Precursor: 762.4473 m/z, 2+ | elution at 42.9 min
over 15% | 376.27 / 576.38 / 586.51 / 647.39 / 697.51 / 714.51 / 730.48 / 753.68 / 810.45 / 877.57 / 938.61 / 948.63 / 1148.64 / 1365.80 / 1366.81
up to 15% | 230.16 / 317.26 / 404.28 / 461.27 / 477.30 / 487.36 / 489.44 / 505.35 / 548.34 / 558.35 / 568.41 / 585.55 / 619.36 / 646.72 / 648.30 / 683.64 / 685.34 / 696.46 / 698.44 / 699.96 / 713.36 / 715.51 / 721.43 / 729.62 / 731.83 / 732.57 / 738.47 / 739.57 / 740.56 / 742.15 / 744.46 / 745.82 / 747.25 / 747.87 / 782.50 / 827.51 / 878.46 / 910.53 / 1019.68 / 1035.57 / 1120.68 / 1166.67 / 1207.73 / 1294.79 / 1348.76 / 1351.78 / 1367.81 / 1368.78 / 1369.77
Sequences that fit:
- (+229.16)-SSTAAYQPIK(+229.16) 99%
Modifications: a TMT 6/10/11-plex tag on the N-terminus and a TMT 6/10/11-plex tag on K10
Formula: C63[13C]8H116N14[15N]2O20
Theoretical neutral mass: 1522.8761 Da
Species: Homo sapiens
Identified fragments: b1 at 317.26 | y1 or a2 at 376.27 | b2 at 404.28 | a3 at 477.30 | b3-18 at 487.36 | y2 at 489.44 | b3 at 505.35 | a4 at 548.34 | b4-18 at 558.35 | y3-18 at 568.41 | b4 at 576.38 | y3 at 586.51 | a5 at 619.36 | b5 at 647.39 | b5+i at 648.30 | y4-18 at 696.46 | y4-17 at 697.51 | y4-17+i at 698.44 | y4 at 714.51 | y4+i at 715.51 | p-18(2+) at 753.68 | a6 at 782.50 | b6 at 810.45 | y5 at 877.57 | y5+i at 878.46 | a7 at 910.53 | b7 at 938.61 | y6 at 948.63 | y7 at 1019.68 | b8 at 1035.57 | y8 at 1120.68 | b9 at 1148.64 | y9 at 1207.73

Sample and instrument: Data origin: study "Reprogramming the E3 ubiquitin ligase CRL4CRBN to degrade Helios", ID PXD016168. Sample source (organism): Homo sapiens. Recorded for this sample: run type: fraction series; strain: Jurkat; material: cells; health: T-cell acute lymphoblastic leukemia cell line; time: 4 hours; tmt channels: vehicle (DMSO) x3, ALV1 1 µM, ALV2 1 µM; fraction: 9. The protease used was trypsin. The fragmentation method was CID, and the measurements were made on Orbitrap Fusion Lumos. Expect fragment mass errors of up to 0.5 m/z.